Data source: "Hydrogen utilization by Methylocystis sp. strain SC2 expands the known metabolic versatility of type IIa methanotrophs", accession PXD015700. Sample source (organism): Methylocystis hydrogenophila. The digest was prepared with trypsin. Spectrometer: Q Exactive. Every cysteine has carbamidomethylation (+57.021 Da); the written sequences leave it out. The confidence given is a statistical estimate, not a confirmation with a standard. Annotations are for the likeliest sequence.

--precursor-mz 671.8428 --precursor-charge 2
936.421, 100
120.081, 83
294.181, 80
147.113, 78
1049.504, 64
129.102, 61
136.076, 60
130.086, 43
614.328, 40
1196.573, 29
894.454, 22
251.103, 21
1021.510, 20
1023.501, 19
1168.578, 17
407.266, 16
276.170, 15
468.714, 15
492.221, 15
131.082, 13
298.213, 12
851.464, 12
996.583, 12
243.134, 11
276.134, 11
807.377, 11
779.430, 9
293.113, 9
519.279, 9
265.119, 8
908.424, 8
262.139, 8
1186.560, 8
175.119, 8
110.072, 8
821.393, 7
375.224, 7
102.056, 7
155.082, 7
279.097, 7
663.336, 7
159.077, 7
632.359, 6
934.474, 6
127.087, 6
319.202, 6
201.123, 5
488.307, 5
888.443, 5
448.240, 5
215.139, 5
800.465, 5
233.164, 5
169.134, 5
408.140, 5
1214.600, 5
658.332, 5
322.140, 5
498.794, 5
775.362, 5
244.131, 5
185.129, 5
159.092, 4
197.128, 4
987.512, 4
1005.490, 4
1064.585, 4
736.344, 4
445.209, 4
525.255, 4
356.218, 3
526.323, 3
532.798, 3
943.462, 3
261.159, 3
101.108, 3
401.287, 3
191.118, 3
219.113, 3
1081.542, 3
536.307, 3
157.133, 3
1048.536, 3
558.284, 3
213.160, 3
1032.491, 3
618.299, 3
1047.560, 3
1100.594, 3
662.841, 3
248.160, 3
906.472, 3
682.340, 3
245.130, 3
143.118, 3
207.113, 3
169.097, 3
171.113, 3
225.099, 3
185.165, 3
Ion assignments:
101.108 → imm. K
102.056 → imm. E
120.081 → imm. F
129.102 → y(1)-H2O
130.086 → y(1)-NH3
136.076 → imm. Y
147.113 → y(1)
191.118 → FA-CO internal
215.139 → EI-CO internal
219.113 → FA internal
233.164 → IF-CO internal
243.134 → EI internal
245.130 → PF internal
251.103 → a(2)
261.159 → IF internal
276.170 → y(2)-H2O
279.097 → b(2)
294.181 → y(2)
407.266 → y(3)
445.209 → PFAE internal
468.714 → b(8)^2
492.221 → b(4)
519.279 → y(4)-NH3
525.255 → b(9)^2
532.798 → y(9)^2
536.307 → y(4)
614.328 → y(10)^2
662.841 → prec-H2O^2
663.336 → prec-NH3^2
736.344 → b(6)
807.377 → b(7)
851.464 → y(7)
908.424 → a(8)
936.421 → b(8)
1021.510 → a(9)
1047.560 → y(9)-NH3
1049.504 → b(9)
1064.585 → y(9)
1168.578 → a(10)
1196.573 → b(10)
Top candidate: DYGRPFAEIFK (prob. 0.99)
Modifications: none
Explained intensity: 72%
Measured neutral mass: 1341.671 Da
Stretches of unproven order: G3-R4, P5-F6